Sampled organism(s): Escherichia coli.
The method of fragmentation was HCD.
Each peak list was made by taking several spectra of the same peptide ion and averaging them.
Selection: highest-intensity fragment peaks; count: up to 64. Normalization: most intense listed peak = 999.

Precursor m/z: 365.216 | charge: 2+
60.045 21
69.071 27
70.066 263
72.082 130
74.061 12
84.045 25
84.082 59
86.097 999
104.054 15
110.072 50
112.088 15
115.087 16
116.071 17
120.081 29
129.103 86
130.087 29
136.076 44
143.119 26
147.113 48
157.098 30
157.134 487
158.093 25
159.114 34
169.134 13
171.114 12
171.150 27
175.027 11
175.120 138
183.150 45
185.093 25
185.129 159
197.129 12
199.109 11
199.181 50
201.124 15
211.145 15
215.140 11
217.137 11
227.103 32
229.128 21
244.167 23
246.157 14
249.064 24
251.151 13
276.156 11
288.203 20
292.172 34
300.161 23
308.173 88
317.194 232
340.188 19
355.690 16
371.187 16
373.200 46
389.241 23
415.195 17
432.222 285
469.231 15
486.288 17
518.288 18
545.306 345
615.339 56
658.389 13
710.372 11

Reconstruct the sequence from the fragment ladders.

Precursor (2+) at m/z 365.216: neutral mass 728.417 Da.

With water plus a proton (19.018) as the starting point, the y ladder from the C-terminus reads:
y1 175.120: +156.102 = R
y2 246.157: +71.037 = A
y3 317.194: +71.037 = A
y4 432.222: +115.028 = D
y5 545.306: +113.084 = L/I
y6 658.389: +113.083 = L/I
MH+ exceeds the last y ion by 71.04, corresponding to A

Match = ALIDAAR, mass (calc.) = 728.418 Da. The mass differences alone cannot distinguish L from I.

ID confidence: confident
Annotated peaks: y1 at 175.120 | y2 at 246.157 | y3 at 317.194 | y4 at 432.222 | y5 at 545.306 | y6 at 658.389 | b2 at 185.129 | y1-17 at 158.093 | y2-17 at 229.128 | y4-17 at 415.195 | a2 at 157.134 | internal-IDA at 300.161 | internal-IDAA at 371.187 | imm L/I at 86.097 | imm R-17 at 112.088